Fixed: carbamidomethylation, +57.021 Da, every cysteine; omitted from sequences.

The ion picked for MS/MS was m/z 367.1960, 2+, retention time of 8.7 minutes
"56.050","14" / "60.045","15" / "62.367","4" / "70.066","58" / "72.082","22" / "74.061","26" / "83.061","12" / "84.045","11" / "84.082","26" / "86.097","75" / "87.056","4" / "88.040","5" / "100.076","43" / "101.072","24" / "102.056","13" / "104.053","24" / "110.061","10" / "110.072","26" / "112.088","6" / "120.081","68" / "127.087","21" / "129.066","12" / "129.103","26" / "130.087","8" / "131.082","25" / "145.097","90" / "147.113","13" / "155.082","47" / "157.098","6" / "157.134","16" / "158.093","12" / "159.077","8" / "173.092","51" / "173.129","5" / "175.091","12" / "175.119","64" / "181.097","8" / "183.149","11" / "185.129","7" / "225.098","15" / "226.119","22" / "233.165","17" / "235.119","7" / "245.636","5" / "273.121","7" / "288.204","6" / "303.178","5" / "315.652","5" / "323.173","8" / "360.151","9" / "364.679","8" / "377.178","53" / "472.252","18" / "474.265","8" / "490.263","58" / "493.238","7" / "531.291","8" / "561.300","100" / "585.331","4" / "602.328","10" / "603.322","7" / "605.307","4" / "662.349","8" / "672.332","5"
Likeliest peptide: ATALSDR - very strong, 99%
Formula: C29H52N10O12
Monoisotopic mass: 732.3766 Da
Error: +1.1 ppm
Intensity explained: 52%
Bond coverage: 5 of 6
Residues whose order the peaks leave open: S5-D6
Assignments: Imm-S at 60.045, Imm-T at 74.061, Imm-L/I at 86.097, Imm-D at 88.040, Imm-R-NH3 at 112.088, a2 at 145.097, b2-H2O at 155.082, internal AL-CO at 157.134, y1-NH3 at 158.093, b2 at 173.092, y1 at 175.119, internal AL at 185.129, b3-H2O at 226.119, y4++ at 245.636, y2-NH3 at 273.121, y3-NH3 at 360.151, y3 at 377.178, y4-H2O at 472.252, y4 at 490.263, y5 at 561.300, y6 at 662.349

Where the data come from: The protein sample was treated with trypsin for digestion. Fragmentation was carried out by HCD.